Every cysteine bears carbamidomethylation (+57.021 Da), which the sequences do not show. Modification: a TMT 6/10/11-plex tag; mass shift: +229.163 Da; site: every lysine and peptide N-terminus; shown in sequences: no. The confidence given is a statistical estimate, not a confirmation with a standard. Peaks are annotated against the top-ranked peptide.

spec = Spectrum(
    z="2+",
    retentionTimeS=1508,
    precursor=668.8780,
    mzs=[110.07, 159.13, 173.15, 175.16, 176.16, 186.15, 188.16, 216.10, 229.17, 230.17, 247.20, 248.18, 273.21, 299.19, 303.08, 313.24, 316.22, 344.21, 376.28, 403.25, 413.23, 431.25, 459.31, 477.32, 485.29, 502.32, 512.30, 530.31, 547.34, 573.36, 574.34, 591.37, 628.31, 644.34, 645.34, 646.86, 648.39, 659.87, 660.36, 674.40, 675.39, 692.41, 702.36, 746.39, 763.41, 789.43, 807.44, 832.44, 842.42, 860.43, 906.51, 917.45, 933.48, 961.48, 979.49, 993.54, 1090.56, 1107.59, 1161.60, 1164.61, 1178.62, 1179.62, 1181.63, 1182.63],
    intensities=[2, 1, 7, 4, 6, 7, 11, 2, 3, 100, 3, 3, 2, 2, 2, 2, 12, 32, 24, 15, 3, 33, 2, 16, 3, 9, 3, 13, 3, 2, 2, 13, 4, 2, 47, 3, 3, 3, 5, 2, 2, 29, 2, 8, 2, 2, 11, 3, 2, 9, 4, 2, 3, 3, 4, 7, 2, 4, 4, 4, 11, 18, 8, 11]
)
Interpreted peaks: whole tag = 230.17; b4 = 645.34; b2 = 431.25; b1 = 344.21; y4 = 692.41; y1 = 376.28; y2 = 477.32; a2 = 403.25; b3 = 530.31; y3 = 591.37; a1 = 316.22; y5 = 807.44; b6 = 860.43; a3 = 502.32; b5 = 746.39; y7 = 993.54; p-NH3(2+) = 660.36; b4-NH3 = 628.31; y6 = 906.51; b2-H2O = 413.23; b3-H2O = 512.30; b7 = 961.48; a6 = 832.44; p-H2O(2+) = 659.87; a7 = 933.48; y3-H2O = 573.36; y3-NH3 = 574.34; y5-H2O = 789.43; y4-H2O = 674.40; y2-H2O = 459.31; b6-H2O = 842.42; int(TN) = 216.10; y4-NH3 = 675.39
ID: NSVDTNTK [99%]
Mods: only the fixed ones
Calculated mass: 1335.7400 Da
Mass error: +1.1 ppm
Matched intensity: 75%
Bonds covered: 7 of 7
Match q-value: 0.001
Measured neutral mass: 1335.741 Da
Residues the ladder does not order: none

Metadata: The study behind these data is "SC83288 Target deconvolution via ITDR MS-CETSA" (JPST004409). The origin of the sample is Plasmodium falciparum. Conditions of this sample: run type: fraction series; material: live cells; treatment: SC83288 dose series and vehicle (DMSO); thermal challenge temperature: 37 °C; TMT channels: 10-point SC83288 concentration range and DMSO; fraction: 8. Cleaved with trypsin. The mass spectrometer used was Q Exactive, with HCD as the fragmentation method.